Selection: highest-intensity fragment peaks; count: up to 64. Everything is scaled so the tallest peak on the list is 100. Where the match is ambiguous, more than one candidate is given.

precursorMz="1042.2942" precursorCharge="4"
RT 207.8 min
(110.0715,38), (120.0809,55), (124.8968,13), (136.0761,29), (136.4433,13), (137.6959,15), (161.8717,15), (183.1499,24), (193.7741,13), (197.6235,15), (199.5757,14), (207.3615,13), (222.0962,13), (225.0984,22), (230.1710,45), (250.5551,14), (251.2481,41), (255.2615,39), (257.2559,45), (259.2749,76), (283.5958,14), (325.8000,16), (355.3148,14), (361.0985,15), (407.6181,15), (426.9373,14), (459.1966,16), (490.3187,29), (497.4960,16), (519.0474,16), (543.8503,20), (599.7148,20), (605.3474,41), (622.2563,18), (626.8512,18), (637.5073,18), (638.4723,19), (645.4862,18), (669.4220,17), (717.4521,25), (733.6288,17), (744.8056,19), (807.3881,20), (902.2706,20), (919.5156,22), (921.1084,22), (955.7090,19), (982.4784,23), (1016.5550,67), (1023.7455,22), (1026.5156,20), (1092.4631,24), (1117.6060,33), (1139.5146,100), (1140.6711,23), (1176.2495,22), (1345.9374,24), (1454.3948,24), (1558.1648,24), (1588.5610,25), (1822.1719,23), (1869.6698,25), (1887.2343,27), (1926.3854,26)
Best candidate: SHSFYLAGFEIYMPIVSEDARPVLVQVTPTNVDNK[TMT6plex]
Probability correct: 0.90
Lower-ranked matches: nothing close
Modified residues: a TMT 6/10/11-plex tag on K35 | Precursor error: +1.9 ppm | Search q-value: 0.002 | Protein match: Link domain-containing protein (MGAL_10B058414, A0A8B6BRW7) | Position in protein: 790-824 | Species: Mytilus galloprovincialis | Observed mass: 4165.148 Da | Order not shown by the fragments: S1-H2, S3-F4, L6-E10, I11-V27, T30-V32, N34-K35
Ions assigned: 490.3187 -> y(2) +NK[TMT6plex], 605.3474 -> y(3) +D, 919.5156 -> y(6) +TNV, 1016.5550 -> y(7) +P, 1117.6060 -> y(8) +T, 225.0984 -> b(2) +SH, 459.1966 -> b(4) +SF, 622.2563 -> b(5) +Y, 1139.5146 -> b(10), 110.0715 -> immonium H, 120.0809 -> immonium F, 136.0761 -> immonium Y, 230.1710 -> whole tag

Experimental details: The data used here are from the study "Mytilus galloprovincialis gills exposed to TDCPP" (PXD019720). Sample species: Mytilus galloprovincialis. Experimental condition: run type: fraction series; material: gills; mixed conditions: control, solvent control (acetone) and TDCPP 10 µg/L at 7 and 28 days; extract: high pH reversed-phase peptide fraction; fraction: fraction 8. Cleavage enzyme: trypsin. Note that the instrument was LTQ Orbitrap Elite.